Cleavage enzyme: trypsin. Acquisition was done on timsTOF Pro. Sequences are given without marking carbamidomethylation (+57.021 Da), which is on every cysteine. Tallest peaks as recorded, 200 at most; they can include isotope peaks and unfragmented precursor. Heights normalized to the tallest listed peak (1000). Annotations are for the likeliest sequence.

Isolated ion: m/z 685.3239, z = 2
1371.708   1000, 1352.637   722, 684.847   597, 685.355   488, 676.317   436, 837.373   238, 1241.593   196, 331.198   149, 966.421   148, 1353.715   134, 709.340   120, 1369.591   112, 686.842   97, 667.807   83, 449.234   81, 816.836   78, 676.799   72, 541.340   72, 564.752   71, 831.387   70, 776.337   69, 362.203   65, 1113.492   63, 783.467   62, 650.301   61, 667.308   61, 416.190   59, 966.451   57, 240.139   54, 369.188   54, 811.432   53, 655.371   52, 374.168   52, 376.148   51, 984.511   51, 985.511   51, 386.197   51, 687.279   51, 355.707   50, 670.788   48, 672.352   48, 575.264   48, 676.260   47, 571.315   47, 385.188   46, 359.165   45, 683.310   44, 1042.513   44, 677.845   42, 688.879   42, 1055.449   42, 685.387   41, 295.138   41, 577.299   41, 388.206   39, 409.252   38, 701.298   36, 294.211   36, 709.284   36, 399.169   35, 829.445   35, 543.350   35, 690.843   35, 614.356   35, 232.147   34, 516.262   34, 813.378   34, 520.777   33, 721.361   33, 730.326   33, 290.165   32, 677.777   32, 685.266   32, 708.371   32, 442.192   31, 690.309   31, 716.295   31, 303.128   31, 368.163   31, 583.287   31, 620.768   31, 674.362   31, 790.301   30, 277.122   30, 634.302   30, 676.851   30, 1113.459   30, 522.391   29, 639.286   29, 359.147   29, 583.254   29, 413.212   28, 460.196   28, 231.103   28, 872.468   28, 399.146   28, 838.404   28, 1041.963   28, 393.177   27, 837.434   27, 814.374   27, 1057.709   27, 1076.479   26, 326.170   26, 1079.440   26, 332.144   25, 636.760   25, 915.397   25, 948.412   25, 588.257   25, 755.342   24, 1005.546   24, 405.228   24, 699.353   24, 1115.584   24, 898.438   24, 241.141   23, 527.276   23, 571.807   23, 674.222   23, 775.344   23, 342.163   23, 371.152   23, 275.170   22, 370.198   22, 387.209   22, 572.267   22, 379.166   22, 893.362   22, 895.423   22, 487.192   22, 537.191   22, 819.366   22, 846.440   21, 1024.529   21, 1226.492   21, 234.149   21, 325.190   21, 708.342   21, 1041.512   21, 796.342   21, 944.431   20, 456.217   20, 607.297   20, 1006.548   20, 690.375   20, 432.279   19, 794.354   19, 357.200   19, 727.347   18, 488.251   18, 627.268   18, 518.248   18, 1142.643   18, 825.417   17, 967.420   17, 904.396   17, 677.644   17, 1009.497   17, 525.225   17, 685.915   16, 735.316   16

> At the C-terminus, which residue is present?
The residue is lysine (K).

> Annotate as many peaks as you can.
676.317 = p-H2O^2, 837.373 = y8, 1241.593 = y11, 966.421 = y9, 449.234 = y5, 676.799 = p-NH3^2, 776.337 = b6-NH3, 362.203 = y4, 1113.492 = y10, 240.139 = b2-NH3, 374.168 = internal QSSA, 577.299 = y6, 303.128 = internal QSS, 948.412 = y9-H2O, 775.344 = b6-H2O, 275.170 = y3, 387.209 = b3-NH3, 819.366 = y8-H2O, 708.342 = y7, 967.420 = y9 isotope, 904.396 = b7-NH3

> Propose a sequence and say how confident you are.
QKFEEMQSSAGK (0.99)